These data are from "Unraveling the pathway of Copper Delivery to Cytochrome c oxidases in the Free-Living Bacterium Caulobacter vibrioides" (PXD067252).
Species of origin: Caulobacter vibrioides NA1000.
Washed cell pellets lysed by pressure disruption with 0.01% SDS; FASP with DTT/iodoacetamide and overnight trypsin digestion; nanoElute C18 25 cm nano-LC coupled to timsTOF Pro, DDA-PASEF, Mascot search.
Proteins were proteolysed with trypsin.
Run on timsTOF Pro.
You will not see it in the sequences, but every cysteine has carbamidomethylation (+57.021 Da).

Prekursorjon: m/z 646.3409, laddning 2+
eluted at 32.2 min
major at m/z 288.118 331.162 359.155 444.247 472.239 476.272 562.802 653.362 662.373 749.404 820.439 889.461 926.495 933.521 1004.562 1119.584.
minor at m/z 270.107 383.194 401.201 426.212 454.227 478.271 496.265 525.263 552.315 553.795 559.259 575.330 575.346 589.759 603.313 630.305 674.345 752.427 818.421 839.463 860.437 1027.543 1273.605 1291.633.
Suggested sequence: ATDALASSVSELK (0.99)
Formula: C54H94N14O22
Mass error: +0.4 ppm
Explained intensity: 67%
Backbone bonds with an ion: 8 of 12
Protein: Carboxy-terminal processing protease (CCNA_03548, A0A0H3CF90)
Neutral mass: 1290.667 Da
Residues the ladder does not order: A1-T2, S10-K13
Matched peaks:
b3-H2O 270.107
b3 288.118
a4 331.162
b4 359.155
internal-TDAL 401.201
a5 444.247
b5-H2O 454.227
b5 472.239
y4 476.272
b6-H2O 525.263
y5 575.346
b7 630.305
y6 662.373
y7 749.404
y8 820.439
y9 933.521
y10 1004.562
y11 1119.584